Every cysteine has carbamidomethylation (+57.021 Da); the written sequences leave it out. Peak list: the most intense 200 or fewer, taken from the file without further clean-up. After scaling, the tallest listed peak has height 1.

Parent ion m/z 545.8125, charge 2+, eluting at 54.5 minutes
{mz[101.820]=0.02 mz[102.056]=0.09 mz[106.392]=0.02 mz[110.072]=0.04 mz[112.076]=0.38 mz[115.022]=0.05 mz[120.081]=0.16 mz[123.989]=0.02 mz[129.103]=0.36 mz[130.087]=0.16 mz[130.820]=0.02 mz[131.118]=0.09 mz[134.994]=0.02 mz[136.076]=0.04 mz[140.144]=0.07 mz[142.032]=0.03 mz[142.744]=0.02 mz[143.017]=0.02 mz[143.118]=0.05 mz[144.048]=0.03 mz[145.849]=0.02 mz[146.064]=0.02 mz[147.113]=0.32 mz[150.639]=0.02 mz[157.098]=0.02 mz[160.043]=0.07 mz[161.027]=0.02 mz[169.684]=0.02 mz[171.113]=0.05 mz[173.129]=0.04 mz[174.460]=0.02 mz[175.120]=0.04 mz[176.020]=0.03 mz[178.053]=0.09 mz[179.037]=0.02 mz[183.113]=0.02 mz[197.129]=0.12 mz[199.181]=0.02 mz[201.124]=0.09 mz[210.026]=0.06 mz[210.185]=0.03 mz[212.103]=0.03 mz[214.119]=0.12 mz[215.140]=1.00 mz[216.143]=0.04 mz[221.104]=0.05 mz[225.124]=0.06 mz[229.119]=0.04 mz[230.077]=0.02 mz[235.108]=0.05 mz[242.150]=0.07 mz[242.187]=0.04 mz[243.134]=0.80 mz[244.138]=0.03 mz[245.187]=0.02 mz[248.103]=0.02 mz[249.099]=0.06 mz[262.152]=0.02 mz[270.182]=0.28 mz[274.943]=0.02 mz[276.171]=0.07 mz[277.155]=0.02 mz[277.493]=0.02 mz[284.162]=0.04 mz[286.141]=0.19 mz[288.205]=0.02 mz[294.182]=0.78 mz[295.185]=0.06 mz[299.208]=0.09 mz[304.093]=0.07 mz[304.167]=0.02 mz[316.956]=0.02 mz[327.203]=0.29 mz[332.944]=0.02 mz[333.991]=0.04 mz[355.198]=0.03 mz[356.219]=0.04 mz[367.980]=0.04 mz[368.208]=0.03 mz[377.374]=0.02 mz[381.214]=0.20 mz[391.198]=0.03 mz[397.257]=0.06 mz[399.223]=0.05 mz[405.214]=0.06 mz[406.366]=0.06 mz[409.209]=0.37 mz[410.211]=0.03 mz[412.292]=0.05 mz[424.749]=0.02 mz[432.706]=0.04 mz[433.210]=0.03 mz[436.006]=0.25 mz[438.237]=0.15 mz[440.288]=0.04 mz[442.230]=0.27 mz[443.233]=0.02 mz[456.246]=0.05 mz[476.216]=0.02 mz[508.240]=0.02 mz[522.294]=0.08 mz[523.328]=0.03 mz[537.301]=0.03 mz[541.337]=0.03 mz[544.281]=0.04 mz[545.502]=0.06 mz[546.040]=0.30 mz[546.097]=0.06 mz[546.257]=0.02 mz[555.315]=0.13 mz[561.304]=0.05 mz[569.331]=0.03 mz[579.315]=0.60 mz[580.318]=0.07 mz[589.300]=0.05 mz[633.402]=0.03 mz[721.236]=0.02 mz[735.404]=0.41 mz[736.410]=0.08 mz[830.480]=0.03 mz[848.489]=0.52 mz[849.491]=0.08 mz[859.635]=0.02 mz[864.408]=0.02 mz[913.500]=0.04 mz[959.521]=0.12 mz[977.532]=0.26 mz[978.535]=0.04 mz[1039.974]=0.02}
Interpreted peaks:
- 147.113: y1 +K
- 294.182: y2 +F
- 409.209: y3 +D
- 522.294: y4 +I
- 579.315: y5 +G
- 735.404: y6 +K[Formyl]
- 368.208: y6^2
- 848.489: y7 +L
- 424.749: y7^2
- 977.532: y8 +E
- 243.134: b2 +IE
- 356.219: b3 +L
- 569.331: b5 +K[Formyl]G
- 399.223: b7^2 +ID
- 129.103: y1-H2O
- 130.087: y1-NH3
- 276.171: y2-H2O
- 277.155: y2-NH3
- 391.198: y3-H2O
- 561.304: y5-H2O
- 830.480: y7-H2O
- 959.521: y8-H2O
- 225.124: b2-H2O
- 215.140: a2
- 541.337: a5
- 537.301: p-NH3^2
- 143.118: GI-CO internal
- 171.113: GI internal
- 201.124: ID-CO internal
- 214.119: K[Formyl]G internal
- 229.119: ID internal
- 242.187: LK[Formyl]-CO internal
- 270.182: LK[Formyl] internal
- 286.141: GID internal
- 327.203: LK[Formyl]G internal
- 433.210: GIDF internal
- 440.288: LK[Formyl]GI internal
- 442.230: K[Formyl]GID internal
- 456.246: ELK[Formyl]G internal
- 102.056: imm E
- 120.081: imm F
- 216.143: a2 isotope
- 244.138: b2 isotope
- 295.185: y2 isotope
- 410.211: y3 isotope
- 443.233: K[Formyl]GID internal isotope
- 580.318: y5 isotope
- 736.410: y6 isotope
- 849.491: y7 isotope
- 978.535: y8 isotope
Interpretation: IELK[Formyl]GIDFK (strong)
Chemical formula: C51H83N11O15
Mass error: +3.1 ppm
Intensity explained: 68%
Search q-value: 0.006
From protein: Green fluorescent protein (GFP, P42212)
Organism: Aequorea victoria
Neutral mass: 1089.610 Da

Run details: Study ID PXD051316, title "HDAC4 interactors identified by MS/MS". The origin of the sample is Homo sapiens. The study investigates how HDAC4 forms a complex with HDAC1/HDAC2 to deacetylate H2BK120 and support homologous recombination DNA repair, and how HDAC4 degradation contributes to senescence. For interactor discovery, GFP-tagged HDAC4 was pulled down from leiomyosarcoma cell lysates with GFP-Trap beads (V5-Trap beads as control) and the co-purified proteins were identified by LC-MS/MS. Lysates of SK-LMS-1 cells expressing HDAC4-GFP pulled down with GFP-Trap magnetic agarose, eluted in Laemmli buffer, SDS-PAGE, in-gel trypsin digestion, nano UHPLC-MS/MS Top20 DDA, MaxQuant search. Recorded for this sample: strain: SK-LMS-1; material: cell lysate; genotype: HDAC4-GFP expression; treatment: HDAC4-GFP pull-down (GFP-Trap beads); extract: immunoprecipitate, in-gel trypsin digest; method: nano LC-MS/MS, Top20 data-dependent acquisition. Enzymatic digestion was performed using trypsin. Dissociation method: HCD.